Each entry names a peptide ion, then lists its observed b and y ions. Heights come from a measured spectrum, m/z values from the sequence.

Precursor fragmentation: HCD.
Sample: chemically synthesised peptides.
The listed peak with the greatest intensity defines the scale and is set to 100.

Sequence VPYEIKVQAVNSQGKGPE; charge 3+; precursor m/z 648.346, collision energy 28
148.060 7 y1
197.128 41 b2
245.113 50 y2
302.135 54 y3
308.158 2 y6^2+
351.674 7 y7^2+
360.192 10 b3
365.710 2 b6^2+
408.696 13 y8^2+
415.245 1 b7^2+
430.230 17 y4
458.230 11 y9^2+
479.274 6 b8^2+
487.251 58 y5
489.234 13 b4
514.792 41 b9^2+
564.327 14 b10^2+
602.318 16 b5
607.312 4 y12^2+
621.348 9 b11^2+
664.864 3 b12^2+
671.360 24 y13^2+
702.342 53 y7
727.902 35 y14^2+
728.893 5 b13^2+
730.413 13 b6
792.423 53 y15^2+
816.385 89 y8
821.452 5 b15^2+
829.482 5 b7
849.962 6 b16^2+
873.955 100 y16^2+
915.453 21 y9
922.481 44 y17^2+
957.540 4 b8
986.490 16 y10
1028.578 18 b9
1114.549 9 y11
1127.646 5 b10
1213.617 10 y12
1328.721 1 b12
1341.712 2 y13

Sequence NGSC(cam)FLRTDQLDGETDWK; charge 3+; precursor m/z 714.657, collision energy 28
147.113 29 y1
172.072 40 b2
259.104 27 b3
333.192 72 y2
549.267 11 y4
590.264 9 b10^2+
678.309 9 y5
732.342 38 y12^2+
735.331 60 y6
788.884 52 y13^2+
850.358 82 y7
862.418 69 y14^2+
942.433 100 y15^2+
963.442 34 y8
985.949 52 y16^2+
1014.460 22 y17^2+
1091.500 9 y9

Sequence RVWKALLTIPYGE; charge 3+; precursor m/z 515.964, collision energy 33
148.060 88 y1
205.082 100 y2
256.177 3 b2
368.145 9 y3
377.740 4 b6^2+
434.282 7 b7^2+
442.256 10 b3
465.198 18 y4
484.806 22 b8^2+
541.348 34 b9^2+
570.351 5 b4
578.282 1 y5
589.874 6 b10^2+
641.388 4 b5
671.406 3 b11^2+
754.472 6 b6
867.556 7 b7
968.604 9 b8
1081.688 10 b9

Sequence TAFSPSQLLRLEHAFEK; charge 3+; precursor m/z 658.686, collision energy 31
147.113 3 y1
173.092 34 b2
276.155 3 y2
320.160 8 b3
407.193 3 b4
423.224 9 y3
494.261 6 y4
515.277 1 y8^2+
571.819 1 y9^2+
628.362 1 y10^2+
631.320 8 y5
692.391 4 y11^2+
735.907 9 y12^2+
760.362 2 y6
776.418 3 b14^2+
784.433 82 y13^2+
827.949 73 y14^2+
873.446 2 y7
901.483 100 y15^2+
937.002 9 y16^2+
1029.548 1 y8

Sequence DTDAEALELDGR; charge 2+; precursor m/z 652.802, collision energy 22
175.119 1 y1
217.082 23 b2
232.140 19 y2
332.109 39 b3
347.167 26 y3
403.146 41 b4
451.733 1 y8^2+
460.251 38 y4
487.251 1 y9^2+
532.189 42 b5
544.765 6 y10^2+
589.294 78 y5
595.288 2 y11^2+
603.226 43 b6
702.378 74 y6
716.310 26 b7
773.415 100 y7
845.352 16 b8
902.458 61 y8
958.436 6 b9
973.495 23 y9
1073.463 2 b10
1088.522 28 y10
1130.485 1 b11

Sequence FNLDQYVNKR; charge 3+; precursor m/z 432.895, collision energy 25
175.119 4 y1
209.132 1 y3^2+
258.666 2 y4^2+
262.119 26 b2
303.214 2 y2
340.198 3 y5^2+
375.203 1 b3
404.227 21 y6^2+
417.257 16 y3
461.741 45 y7^2+
490.230 1 b4
516.325 16 y4
518.283 100 y8^2+
575.304 80 y9^2+
618.288 1 b5
679.389 15 y5
781.352 1 b6
807.447 7 y6
922.474 10 y7
1035.558 1 y8

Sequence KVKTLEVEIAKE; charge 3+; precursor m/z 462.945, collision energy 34
148.060 88 y1
228.171 22 b2
276.155 100 y2
344.697 9 y6^2+
347.193 93 y3
350.224 20 b6^2+
356.266 7 b3
399.758 9 b7^2+
460.277 67 y4
464.279 10 b8^2+
570.397 13 b5
580.332 9 y10^2+
589.319 72 y5
629.866 5 y11^2+
688.388 33 y6
699.440 38 b6
798.508 10 b7
817.430 9 y7
927.551 17 b8
1040.635 3 b9

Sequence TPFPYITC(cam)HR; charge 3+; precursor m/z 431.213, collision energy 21
156.593 1 y2^2+
175.119 3 y1
199.108 12 b2
236.608 1 y3^2+
287.132 13 y4^2+
312.178 6 y2
346.176 6 b3
425.205 28 y6^2+
443.229 4 b4
472.209 18 y3
473.732 100 y7^2+
547.266 70 y8^2+
573.256 32 y4
595.792 27 y9^2+
606.292 19 b5
686.340 10 y5
719.376 7 b6
849.404 5 y6
946.456 10 y7

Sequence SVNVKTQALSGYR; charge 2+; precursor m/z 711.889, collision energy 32
175.119 6 y1
187.108 17 b2
301.151 67 b3
338.182 1 y2
395.204 5 y3
400.219 16 b4
482.236 11 y4
512.283 20 y9^2+
528.314 1 b5
561.817 8 y10^2+
595.320 9 y5
618.838 31 y11^2+
629.362 6 b6
666.357 19 y6
668.373 4 y12^2+
757.420 1 b7
794.416 27 y7
828.457 1 b8
895.463 100 y8
941.541 1 b9
1023.558 70 y9
1122.627 12 y10
1236.670 13 y11